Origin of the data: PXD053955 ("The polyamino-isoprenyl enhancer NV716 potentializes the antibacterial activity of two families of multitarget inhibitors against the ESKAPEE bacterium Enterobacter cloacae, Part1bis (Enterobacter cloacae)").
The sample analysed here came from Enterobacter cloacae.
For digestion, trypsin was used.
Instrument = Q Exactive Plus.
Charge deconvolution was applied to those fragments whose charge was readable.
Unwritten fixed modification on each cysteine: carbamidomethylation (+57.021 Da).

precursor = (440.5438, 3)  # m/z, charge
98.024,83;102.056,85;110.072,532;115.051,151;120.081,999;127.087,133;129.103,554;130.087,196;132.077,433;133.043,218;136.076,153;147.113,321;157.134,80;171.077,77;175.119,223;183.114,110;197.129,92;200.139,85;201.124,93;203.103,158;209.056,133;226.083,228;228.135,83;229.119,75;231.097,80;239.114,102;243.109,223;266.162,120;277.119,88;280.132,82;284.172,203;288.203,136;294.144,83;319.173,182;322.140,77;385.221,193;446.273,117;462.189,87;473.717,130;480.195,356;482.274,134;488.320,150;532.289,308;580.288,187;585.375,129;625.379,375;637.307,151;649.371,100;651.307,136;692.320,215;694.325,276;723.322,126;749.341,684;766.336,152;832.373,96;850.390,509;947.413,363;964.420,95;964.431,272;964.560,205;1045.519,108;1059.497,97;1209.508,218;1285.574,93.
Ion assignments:
  147.113 y(1) +K
  284.172 y(2) +H
  385.221 y(3) +T
  532.289 y(4) +F
  692.320 y(5) +C
  749.341 y(6) +G
  850.390 y(7) +T
  964.431 y(8) +N
  243.109 b(2) +NQ
  129.103 y(1)-H2O
  130.087 y(1)-NH3
  266.162 y(2)-H2O
  832.373 y(7)-H2O
  947.413 y(8)-NH3
  473.717 y(8)-H2O 2+
  1059.497 y(9)-H2O
  226.083 b(2)-NH3
  200.139 internal LN-CO
  228.135 internal LN
  239.114 internal TH
  110.072 imm. H
  120.081 imm. F
  133.043 imm. C(cam)
What it could be:
1. NQLNTGCFTHK, probability 0.99
Chemical formula: C55H86N18O18S
Monoisotopic mass: 1318.6088 Da
Precursor error: +0.6 ppm
Intensity explained: 53%
Order not fixed by the main ion series: N1-Q2